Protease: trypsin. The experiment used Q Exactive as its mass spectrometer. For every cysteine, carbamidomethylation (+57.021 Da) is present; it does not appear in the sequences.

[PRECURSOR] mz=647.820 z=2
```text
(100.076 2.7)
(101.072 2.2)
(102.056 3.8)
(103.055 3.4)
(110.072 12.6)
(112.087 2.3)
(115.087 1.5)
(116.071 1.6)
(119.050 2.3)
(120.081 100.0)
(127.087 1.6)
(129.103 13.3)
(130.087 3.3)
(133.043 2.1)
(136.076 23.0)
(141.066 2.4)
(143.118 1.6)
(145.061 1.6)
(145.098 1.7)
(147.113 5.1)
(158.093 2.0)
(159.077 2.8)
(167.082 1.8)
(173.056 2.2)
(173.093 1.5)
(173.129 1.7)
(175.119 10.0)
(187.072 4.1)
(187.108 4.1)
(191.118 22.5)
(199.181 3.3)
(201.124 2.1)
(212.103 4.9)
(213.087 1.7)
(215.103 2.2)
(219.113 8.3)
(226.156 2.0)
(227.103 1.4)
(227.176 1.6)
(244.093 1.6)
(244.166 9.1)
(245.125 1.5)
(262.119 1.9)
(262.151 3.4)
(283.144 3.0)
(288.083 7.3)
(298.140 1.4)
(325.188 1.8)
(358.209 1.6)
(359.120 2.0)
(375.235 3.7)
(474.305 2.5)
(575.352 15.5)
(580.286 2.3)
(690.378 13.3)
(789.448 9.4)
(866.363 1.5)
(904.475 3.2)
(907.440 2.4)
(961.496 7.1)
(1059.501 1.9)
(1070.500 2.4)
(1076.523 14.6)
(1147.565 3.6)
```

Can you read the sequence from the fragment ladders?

The precursor sits at m/z 647.820 with charge 2+, so the neutral mass is 1293.625 Da.

y ladder, starting at 19.018 for water plus a proton, read from the C-terminus:
y1 175.119: +156.101 = R
y2 262.151: +87.032 = S
y3 375.235: +113.084 = L/I
y4 474.305: +99.070 = V
y5 575.352: +101.047 = T
y6 690.378: +115.026 = D
y7 789.448: +99.070 = V
y8 904.475: +115.027 = D
y9 961.496: +57.021 = G
y10 1076.523: +115.027 = possibly D
y11 1147.565: +71.042 = A
MH+ exceeds the last y ion by 147.07, corresponding to F

So far the sequence reads FA[gap 115.027]GDVDTVLSR, with masses in place of the unread parts. Any L could be I.

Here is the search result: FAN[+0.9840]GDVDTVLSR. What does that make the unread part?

115.027: N[+0.9840], 115.027 by calculation
The whole peptide comes to 1293.620 Da, against 1293.625 measured.

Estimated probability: 99%
Fragment ions:
112.087 → Imm-R-NH3
120.081 → Imm-F
145.061 → internal N[+0.9840]G-CO
158.093 → y1-NH3+
159.077 → internal AN[+0.9840]-CO
173.056 → internal N[+0.9840]G
173.129 → internal TV-CO
175.119 → y1+
187.072 → internal AN[+0.9840]
187.108 → internal DV-CO
191.118 → a2+
201.124 → internal TV
215.103 → internal DV
219.113 → b2+
244.093 → internal AN[+0.9840]G
245.125 → y2-NH3+
262.151 → y2+
288.083 → internal N[+0.9840]GD
358.209 → y3-NH3+
359.120 → internal AN[+0.9840]GD
375.235 → y3+
474.305 → y4+
575.352 → y5+
690.378 → y6+
789.448 → y7+
904.475 → y8+
961.496 → y9+
1059.501 → y10-NH3+
1076.523 → y10+
1147.565 → y11+